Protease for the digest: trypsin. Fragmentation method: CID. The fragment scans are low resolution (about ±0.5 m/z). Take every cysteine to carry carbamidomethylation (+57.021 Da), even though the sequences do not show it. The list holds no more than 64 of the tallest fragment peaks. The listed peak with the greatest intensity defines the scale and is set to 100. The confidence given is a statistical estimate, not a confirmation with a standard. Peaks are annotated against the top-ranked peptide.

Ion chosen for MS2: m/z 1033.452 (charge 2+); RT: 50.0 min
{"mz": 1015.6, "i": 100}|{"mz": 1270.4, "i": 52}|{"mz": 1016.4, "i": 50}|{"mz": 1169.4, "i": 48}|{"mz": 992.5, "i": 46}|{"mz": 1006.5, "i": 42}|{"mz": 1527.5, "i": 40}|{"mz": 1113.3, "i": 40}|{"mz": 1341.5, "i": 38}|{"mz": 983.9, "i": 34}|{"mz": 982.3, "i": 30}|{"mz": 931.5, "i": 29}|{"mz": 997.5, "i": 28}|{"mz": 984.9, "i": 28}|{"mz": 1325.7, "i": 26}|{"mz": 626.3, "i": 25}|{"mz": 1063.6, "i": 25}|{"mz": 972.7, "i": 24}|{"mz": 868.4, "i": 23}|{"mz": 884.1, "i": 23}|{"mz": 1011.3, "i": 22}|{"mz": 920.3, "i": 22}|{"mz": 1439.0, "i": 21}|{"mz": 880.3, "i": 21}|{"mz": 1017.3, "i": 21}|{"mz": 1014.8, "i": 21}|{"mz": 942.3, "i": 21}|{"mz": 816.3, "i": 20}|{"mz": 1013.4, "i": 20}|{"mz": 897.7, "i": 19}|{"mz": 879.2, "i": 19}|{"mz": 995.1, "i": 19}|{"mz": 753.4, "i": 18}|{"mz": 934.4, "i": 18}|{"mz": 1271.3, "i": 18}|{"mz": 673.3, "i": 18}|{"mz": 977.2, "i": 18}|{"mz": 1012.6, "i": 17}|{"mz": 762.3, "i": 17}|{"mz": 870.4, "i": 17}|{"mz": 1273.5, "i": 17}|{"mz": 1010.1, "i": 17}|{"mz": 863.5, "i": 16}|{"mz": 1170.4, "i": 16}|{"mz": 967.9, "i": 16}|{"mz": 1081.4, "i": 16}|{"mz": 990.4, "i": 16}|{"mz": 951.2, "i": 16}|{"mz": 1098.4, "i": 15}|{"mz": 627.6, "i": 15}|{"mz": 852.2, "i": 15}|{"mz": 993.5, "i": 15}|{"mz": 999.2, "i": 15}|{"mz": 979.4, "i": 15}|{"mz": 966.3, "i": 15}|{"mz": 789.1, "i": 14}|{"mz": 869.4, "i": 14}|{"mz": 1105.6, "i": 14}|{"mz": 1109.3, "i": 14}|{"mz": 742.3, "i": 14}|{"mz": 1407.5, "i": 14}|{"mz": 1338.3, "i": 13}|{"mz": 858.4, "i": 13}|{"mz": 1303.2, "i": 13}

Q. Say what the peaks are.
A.
| m/z | ion |
|---|---|
| 626.3 | a(6) |
| 753.4 | y(6) |
| 868.4 | y(7) |
| 869.4 | y(7) 13C |
| 920.3 | y(17) 2+ |
| 977.2 | y(18) 2+ |
| 979.4 | y(8)-H2O |
| 1169.4 | y(10) |
| 1170.4 | y(10) 13C |
| 1270.4 | y(11) |
| 1271.3 | y(11) 13C |
| 1341.5 | y(12) |
| 1527.5 | y(14) |

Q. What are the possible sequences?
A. LLALQDAATGDEDDCTSDR (almost certain, 99%)